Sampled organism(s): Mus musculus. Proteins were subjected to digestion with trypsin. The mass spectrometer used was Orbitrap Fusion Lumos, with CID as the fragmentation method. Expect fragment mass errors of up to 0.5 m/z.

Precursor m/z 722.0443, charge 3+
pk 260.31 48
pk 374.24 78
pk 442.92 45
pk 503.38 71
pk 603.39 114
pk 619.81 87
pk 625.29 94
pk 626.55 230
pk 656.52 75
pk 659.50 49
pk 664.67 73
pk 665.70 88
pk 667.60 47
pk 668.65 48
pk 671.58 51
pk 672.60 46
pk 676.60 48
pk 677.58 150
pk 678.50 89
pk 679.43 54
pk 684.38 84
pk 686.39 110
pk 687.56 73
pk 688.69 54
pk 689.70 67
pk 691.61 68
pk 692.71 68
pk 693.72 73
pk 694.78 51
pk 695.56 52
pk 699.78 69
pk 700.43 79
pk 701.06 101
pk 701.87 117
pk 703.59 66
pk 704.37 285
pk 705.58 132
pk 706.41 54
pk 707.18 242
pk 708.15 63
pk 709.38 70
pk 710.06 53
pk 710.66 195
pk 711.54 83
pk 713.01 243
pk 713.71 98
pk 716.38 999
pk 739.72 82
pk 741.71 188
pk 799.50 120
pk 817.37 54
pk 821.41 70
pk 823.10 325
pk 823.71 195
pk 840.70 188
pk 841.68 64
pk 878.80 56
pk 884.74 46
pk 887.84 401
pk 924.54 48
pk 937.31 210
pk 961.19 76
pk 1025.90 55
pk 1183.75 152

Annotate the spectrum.
716.38 = p-H2O+++, 887.84 = y14++, 823.10 = y13++, 937.31 = y15++, 741.71 = y12++, 677.58 = y11++, 625.29 = y15+++, 619.81 = y10++, 709.38 = b11++, 676.60 = y5, 442.92 = y7++

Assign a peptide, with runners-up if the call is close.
{"QYVEYQDQILHALQFIR": "99%"}

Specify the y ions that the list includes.
y5, y7, y10, y11, y12, y13, y14 and y15.

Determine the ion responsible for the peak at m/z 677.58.
The identity of the m/z 677.58 peak is y11++: the last 11 residues (DQILHALQFIR), charge 2+.

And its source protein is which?
Ectopic P granules protein 5 homolog (Epg5, Q80TA9), residues 2525 to 2541.